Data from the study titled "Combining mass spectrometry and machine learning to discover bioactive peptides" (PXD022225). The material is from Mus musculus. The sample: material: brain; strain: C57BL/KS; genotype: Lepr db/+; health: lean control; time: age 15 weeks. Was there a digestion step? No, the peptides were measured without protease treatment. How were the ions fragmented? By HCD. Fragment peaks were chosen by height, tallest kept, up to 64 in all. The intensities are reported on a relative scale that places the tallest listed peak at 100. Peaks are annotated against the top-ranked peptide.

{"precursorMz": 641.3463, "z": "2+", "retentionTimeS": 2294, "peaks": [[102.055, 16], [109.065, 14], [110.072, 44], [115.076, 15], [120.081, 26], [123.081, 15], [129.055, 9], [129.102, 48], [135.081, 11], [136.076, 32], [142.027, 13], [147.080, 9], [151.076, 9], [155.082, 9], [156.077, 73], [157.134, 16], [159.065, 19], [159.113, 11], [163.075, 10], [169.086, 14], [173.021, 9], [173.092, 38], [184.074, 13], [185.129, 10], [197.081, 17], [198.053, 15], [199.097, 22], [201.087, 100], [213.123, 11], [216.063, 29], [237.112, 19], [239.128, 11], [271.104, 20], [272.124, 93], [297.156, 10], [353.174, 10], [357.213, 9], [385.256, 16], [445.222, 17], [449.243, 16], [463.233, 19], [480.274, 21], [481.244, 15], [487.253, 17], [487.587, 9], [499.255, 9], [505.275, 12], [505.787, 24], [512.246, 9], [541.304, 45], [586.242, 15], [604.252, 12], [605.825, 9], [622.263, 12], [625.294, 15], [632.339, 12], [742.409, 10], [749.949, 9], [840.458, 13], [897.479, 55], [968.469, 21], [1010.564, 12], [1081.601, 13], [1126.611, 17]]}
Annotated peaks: 156.077: y1 +H, 271.104: y2 +D, 512.246: y4 +QL, 840.458: y7 +SLK, 897.479: y8 +G, 449.243: y8++, 1010.564: y9 +L, 505.787: y9++, 1081.601: y10 +A, 541.304: y10++, 605.825: y11++ +E, 201.087: b2 +AE, 272.124: b3 +A, 1126.611: b11, 173.092: a2, 632.339: prec-H2O++, 157.134: internal AL-CO, 185.129: internal AL, 102.055: imm(E), 110.072: imm(H)
Putative peptide: AEALGSLKQLDH
Probability: 99%
Modifications: none | Molecular formula: C55H92N16O19 | Monoisotopic mass: 1280.6725 Da | Precursor mass error: +4.4 ppm | Matched intensity: 49% | Bonds covered: 8 of 11 | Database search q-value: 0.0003 | Neutral mass: 1280.678 Da | Order taken from the database: S6-K8, Q9-L10